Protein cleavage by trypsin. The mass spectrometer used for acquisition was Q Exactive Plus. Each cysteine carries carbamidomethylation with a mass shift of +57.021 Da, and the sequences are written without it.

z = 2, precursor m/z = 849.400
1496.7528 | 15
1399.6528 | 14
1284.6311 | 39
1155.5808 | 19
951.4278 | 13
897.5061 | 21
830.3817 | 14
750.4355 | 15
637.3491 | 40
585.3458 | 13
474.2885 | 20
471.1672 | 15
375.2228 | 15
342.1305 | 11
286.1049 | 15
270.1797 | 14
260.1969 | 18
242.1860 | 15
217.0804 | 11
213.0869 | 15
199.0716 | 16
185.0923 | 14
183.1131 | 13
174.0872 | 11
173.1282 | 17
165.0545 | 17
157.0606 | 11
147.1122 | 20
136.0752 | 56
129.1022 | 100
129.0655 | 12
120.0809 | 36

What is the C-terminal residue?
Lysine, K.

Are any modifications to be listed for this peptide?
None to report.

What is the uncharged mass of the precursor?
It is 1696.785 Da, since (m/z − 1.00728) × 2 gives that value.

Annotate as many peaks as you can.
mz,ion
147.1122,y1
260.1969,y2
375.2228,y3
474.2885,y4
637.3491,y5
750.4355,y6
897.5061,y7
1155.5808,y9
1284.6311,y10
1399.6528,y11
129.1022,y1-H2O
242.1860,y2-H2O
174.0872,a2
185.0923,int. SP
213.0869,int. PD
342.1305,int. PDE
471.1672,int. PDEE
120.0809,immonium F
136.0752,immonium Y

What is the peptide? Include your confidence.
NSPDEEEFLYVDIK, secure, 99%

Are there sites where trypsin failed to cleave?
No missed cleavages.

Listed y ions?
y1, y2, y3, y4, y5, y6, y7, y9, y10 and y11.

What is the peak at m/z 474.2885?
The annotation at m/z 474.2885 is y4, which stands for the last 4 residues (VDIK), charge 1+.